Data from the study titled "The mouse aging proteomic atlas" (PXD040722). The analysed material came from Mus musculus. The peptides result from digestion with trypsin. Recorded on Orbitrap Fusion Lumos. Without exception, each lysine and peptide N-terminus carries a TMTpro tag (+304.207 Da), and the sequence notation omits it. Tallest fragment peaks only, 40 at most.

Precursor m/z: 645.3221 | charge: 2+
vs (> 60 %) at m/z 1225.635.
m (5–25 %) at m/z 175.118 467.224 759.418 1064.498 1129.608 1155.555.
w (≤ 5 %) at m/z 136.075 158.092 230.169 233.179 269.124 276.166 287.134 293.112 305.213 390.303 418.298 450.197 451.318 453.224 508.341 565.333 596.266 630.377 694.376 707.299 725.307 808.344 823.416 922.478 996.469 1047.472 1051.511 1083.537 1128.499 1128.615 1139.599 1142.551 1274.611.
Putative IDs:
1) LM[+15.9949]EEYER | confident, 99%
Monoisotopic mass: 1288.6294 Da
Mass error: +0.2 ppm
Neutral mass: 1288.630 Da
Order not shown by the fragments: Y5-E6
Assignments:
* 136.075 = Imm-Y
* 158.092 = y1-NH3
* 175.118 = y1
* 287.134 = y2-NH3
* 305.213 = whole tag
* 390.303 = a1
* 418.298 = b1
* 450.197 = y3-NH3
* 467.224 = y3
* 565.333 = b2
* 596.266 = y4
* 630.377 = b3-CH4SO
* 694.376 = b3
* 707.299 = y5-H2O
* 725.307 = y5
* 759.418 = b4-CH4SO
* 808.344 = y6-CH4SO
* 823.416 = b4
* 922.478 = b5-CH4SO